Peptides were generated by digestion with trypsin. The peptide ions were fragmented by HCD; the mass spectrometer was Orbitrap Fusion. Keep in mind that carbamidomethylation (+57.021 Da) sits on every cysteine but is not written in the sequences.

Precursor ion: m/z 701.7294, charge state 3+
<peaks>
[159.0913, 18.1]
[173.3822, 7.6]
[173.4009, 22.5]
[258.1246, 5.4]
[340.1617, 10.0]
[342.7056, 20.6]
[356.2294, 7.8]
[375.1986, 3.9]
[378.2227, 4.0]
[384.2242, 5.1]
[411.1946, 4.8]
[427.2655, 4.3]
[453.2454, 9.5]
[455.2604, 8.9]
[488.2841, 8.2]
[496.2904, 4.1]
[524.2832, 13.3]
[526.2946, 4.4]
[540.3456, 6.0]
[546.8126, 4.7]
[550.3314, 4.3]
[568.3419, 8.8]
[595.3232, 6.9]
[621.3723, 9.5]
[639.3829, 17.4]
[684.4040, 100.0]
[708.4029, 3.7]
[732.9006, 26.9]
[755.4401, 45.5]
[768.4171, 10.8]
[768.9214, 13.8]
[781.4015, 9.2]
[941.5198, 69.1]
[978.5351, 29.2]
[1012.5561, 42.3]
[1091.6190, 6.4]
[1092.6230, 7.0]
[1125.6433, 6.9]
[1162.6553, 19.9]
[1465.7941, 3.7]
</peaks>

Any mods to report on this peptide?
No modifications to list.

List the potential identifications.
GGVGLALAPGGQIAWAPVIAER, 99%

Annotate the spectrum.
159.0913 immonium W, 258.1246 internal AW, 340.1617 internal PGGQ, 342.7056 y6++, 356.2294 a5, 375.1986 y3, 378.2227 y7++, 384.2242 b5, 427.2655 a6, 453.2454 internal PGGQI, 455.2604 b6, 488.2841 y4, 524.2832 internal PGGQIA, 540.3456 a7, 550.3314 b7-H2O, 568.3419 b7, 621.3723 b8-H2O, 639.3829 b8, 684.4040 y6, 732.9006 y14++, 755.4401 y7, 768.4171 y15++, 768.9214 y15++ iso1, 941.5198 y8, 978.5351 b12, 1012.5561 y9, 1091.6190 b13, 1092.6230 b13 iso1, 1125.6433 y10, 1162.6553 b14

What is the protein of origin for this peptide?
Lipoprotein LpqB (FEAC_19450, A0A0D8FST7), residues 86 to 107.

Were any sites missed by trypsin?
The peptide contains none.

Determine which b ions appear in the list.
b5, b6, b7, b8, b12, b13 and b14.